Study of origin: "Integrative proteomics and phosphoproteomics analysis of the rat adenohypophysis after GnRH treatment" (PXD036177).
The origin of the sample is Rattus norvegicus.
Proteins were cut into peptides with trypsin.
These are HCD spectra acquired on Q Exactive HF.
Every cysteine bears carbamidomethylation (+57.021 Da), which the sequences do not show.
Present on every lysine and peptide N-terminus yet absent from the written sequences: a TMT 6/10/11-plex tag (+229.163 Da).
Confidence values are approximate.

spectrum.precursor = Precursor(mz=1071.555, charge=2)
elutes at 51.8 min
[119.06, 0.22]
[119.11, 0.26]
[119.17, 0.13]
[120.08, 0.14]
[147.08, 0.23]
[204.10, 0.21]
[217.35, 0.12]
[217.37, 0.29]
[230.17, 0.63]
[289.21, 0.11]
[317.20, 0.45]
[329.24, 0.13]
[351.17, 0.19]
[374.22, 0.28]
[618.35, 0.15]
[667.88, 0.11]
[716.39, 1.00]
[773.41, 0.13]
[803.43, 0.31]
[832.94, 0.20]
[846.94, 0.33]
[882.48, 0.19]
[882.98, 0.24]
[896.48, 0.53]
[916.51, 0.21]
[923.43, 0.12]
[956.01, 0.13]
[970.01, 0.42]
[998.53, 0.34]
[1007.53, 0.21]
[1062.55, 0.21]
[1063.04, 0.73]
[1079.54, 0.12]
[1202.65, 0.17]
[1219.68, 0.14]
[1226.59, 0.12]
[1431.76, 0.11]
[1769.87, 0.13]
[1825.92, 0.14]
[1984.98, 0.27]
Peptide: SGPFGQIFRPDNFVFGQ
Conf.: 0.99
Theoretical neutral mass: 2141.0897 Da
Bonds covered: 13 of 16
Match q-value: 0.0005
Order not shown by the fragments: P3-F4, G5-Q6, P10-D11
Identified fragments: immonium F = 120.08 | y1+ = 147.08 | y2+ = 204.10 | whole tag = 230.17 | a1+ = 289.21 | b1+ = 317.20 | y3+ = 351.17 | b2+ = 374.22 | b4+ = 618.35 | b11++ = 716.39 | b12++ = 773.41 | b6+ = 803.43 | b13++ = 846.94 | b14++ = 896.48 | b7+ = 916.51 | y8+ = 923.43 | b15++ = 970.01 | b16++ = 998.53 | prec-H2O++ = 1062.55 | prec-NH3++ = 1063.04 | y9+ = 1079.54 | b9-NH3+ = 1202.65 | b9+ = 1219.68 | y10+ = 1226.59 | b11+ = 1431.76 | y16+ = 1825.92